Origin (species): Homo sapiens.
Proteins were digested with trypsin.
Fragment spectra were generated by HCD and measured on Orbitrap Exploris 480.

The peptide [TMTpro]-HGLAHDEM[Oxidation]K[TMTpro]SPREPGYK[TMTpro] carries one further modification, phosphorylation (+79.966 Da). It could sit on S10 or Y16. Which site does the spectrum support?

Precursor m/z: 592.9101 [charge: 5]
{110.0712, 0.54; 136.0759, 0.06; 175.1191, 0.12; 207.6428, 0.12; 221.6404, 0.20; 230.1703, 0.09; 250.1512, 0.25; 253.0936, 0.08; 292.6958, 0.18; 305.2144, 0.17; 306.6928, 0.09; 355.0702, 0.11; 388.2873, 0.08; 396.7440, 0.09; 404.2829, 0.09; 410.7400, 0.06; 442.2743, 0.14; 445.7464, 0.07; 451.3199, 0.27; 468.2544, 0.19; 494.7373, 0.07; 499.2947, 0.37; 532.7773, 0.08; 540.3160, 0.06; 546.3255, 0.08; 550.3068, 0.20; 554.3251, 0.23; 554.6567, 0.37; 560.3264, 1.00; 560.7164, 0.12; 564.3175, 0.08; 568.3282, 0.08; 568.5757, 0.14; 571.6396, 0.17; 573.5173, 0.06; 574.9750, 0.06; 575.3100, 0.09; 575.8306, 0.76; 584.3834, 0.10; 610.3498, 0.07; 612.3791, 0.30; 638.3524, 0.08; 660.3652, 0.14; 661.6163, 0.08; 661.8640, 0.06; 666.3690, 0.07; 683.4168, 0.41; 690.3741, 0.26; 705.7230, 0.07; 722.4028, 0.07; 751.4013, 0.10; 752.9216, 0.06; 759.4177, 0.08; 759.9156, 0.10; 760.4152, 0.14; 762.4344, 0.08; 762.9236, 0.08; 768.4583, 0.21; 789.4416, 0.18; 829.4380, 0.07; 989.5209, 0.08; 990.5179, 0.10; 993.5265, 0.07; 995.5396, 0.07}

Modification at S10 explains y7++ at 575.8306 and y4 at 768.4583; modification at Y16 does not. The position is S10, as in [TMTpro]-HGLAHDEM[Oxidation]K[TMTpro]S[Phospho]PREPGYK[TMTpro].

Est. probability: 99%
Identified fragments: 451.3199 [y1], 768.4583 [y4], 575.8306 [y7++], 442.2743 [b1], 221.6404 [b1++], 499.2947 [b2], 250.1512 [b2++], 612.3791 [b3], 306.6928 [b3++], 683.4168 [b4], 410.7400 [b5++], 468.2544 [b6++], 532.7773 [b7++], 584.3834 [a3], 253.0936 [int. HD], 110.0712 [imm H], 136.0759 [imm Y], 305.2144 [intact tag]